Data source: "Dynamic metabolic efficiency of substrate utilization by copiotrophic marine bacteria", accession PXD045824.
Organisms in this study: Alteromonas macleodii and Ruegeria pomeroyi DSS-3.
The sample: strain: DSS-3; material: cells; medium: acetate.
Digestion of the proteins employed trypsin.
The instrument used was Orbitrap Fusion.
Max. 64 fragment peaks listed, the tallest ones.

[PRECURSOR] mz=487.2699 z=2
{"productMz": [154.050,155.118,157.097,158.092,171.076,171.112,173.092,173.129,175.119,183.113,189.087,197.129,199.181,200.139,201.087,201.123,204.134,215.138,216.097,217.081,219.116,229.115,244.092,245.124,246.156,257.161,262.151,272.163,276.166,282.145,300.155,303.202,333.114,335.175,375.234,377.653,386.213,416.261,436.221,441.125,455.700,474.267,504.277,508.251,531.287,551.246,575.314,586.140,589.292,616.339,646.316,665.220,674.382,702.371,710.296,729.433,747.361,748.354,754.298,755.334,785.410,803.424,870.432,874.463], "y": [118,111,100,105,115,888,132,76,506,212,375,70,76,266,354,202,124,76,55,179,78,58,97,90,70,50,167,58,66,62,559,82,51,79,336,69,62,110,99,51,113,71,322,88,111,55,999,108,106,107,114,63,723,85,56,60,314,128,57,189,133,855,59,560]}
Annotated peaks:
ion	m/z
y_1	175.12
y_2	262.15
y_3	375.23
y_4	504.28
y_5	575.31
y_6	674.38
y_7	803.42
y_8	874.46
b_2	171.11
b_3	300.16
y_1-NH3	158.09
y_2-NH3	245.12
y_7-H2O	785.41
b_3-H2O	282.15
a_3	272.16
int(AE-CO)	173.09
int(IS-CO)	173.13
int(IS-H2O)	183.11
int(AE)	201.09
int(IS)	201.12
Assignment: VAEVAEISR (0.99)
Mods: none; Molecular formula: C41H72N12O15; Neutral mass: 972.525 Da; Order taken from the database: none
Apparently also in the isolation window: NLTDDQLR, charge 2, m/z 487.75; its peaks: y_3 416.26, y_4 531.29, y_5 646.32, y_6 747.36